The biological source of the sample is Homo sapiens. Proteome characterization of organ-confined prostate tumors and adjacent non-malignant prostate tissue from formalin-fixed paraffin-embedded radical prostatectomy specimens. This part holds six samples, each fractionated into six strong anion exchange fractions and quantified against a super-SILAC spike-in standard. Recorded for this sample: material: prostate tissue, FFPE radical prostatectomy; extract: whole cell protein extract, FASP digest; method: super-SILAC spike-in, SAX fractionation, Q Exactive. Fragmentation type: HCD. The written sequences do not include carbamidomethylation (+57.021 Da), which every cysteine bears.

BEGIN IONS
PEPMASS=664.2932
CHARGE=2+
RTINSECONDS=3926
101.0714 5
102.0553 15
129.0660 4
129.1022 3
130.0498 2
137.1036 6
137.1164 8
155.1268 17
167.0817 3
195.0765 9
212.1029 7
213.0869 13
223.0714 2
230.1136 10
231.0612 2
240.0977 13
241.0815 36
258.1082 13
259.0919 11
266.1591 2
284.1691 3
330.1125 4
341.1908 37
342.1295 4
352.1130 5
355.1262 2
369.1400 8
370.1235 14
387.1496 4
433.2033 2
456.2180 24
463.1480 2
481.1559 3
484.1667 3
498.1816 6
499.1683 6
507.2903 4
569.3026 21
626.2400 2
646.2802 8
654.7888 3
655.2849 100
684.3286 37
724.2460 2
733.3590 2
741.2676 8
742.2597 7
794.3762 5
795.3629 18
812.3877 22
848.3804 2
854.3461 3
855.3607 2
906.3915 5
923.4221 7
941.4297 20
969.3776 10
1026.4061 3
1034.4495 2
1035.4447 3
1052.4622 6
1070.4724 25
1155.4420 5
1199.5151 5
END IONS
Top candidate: QEEEAGN[Deamidated]KMYK - 0.90
Modifications: deamidation on N7 | Molecular formula: C55H86N14O22S | Theoretical neutral mass: 1326.5762 Da | Error: -3.3 ppm | Explained intensity: 66% | Cleavages seen: 6 of 10 | Order taken from the database: A5-G6, K8-K11
What each peak is: 101.07 = a1, 102.06 = Imm-E, 129.07 = internal AG, 129.10 = y1-H2O, 230.11 = a2, 240.10 = b2-H2O, 241.08 = b2-NH3, 258.11 = b2, 259.09 = internal EE, 369.14 = b3-H2O, 370.12 = b3-NH3, 387.15 = b3, 498.18 = b4-H2O, 499.17 = b4-NH3, 569.30 = y4, 626.24 = b6-H2O, 655.28 = prec-H2O++, 684.33 = y5, 741.27 = b7-H2O, 742.26 = b7-NH3, 795.36 = y7-NH3, 812.39 = y7, 923.42 = y8-H2O, 941.43 = y8, 1052.46 = y9-H2O, 1070.47 = y9, 1199.52 = y10